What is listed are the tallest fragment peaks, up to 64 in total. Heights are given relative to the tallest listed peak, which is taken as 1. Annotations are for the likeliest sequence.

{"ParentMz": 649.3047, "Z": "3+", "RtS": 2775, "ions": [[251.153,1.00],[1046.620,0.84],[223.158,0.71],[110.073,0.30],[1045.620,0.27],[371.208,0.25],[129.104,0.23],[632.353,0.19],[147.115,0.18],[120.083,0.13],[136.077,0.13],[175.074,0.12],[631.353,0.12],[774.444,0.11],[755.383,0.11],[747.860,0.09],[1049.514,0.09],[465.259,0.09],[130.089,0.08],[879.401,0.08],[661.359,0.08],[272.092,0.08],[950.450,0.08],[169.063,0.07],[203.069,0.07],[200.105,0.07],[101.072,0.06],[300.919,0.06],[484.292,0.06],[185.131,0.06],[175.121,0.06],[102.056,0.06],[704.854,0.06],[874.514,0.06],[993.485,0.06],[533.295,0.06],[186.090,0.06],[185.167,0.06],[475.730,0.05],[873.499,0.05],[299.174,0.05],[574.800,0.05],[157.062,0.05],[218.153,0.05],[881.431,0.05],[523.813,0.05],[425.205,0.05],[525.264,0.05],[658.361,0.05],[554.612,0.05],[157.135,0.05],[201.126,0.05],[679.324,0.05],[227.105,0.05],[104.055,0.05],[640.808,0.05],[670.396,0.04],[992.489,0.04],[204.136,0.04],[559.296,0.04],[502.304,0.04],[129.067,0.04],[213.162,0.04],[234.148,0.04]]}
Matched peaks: 102.06 E immonium, 104.06 M immonium, 110.07 H immonium, 120.08 F immonium, 129.10 y1-H2O, 130.09 y1-NH3, 147.12 y1, 175.07 a2, 201.13 y2-NH3, 203.07 b2, 218.15 y2, 272.09 b3-H2O, 425.21 y7^2+, 475.73 y8^2+, 525.26 y9^2+, 574.80 y10^2+, 704.85 y12^2+, 755.38 y13^2+, 950.45 y8, 1049.51 y9
Interpretation: DSSM(+15.99)TM(+15.99)LVVTHEMSFAK (99%)
Modified residues: oxidation on M4 and oxidation on M6
Chemical formula: C81H132N20O29S3
Calculated mass: 1944.8631 Da
Precursor mass error: +15.0 ppm
Share of listed intensity explained: 26%
Bonds covered: 9 of 16
Observed mass: 1944.892 Da

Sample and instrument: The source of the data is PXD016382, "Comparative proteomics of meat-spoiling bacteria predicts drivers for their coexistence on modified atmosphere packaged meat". Conditions of this sample: material: bacterial cells; medium: meat simulation medium; time: exponential growth phase. The protease here was trypsin. Instrument: Q Exactive HF-X; fragmentation: HCD.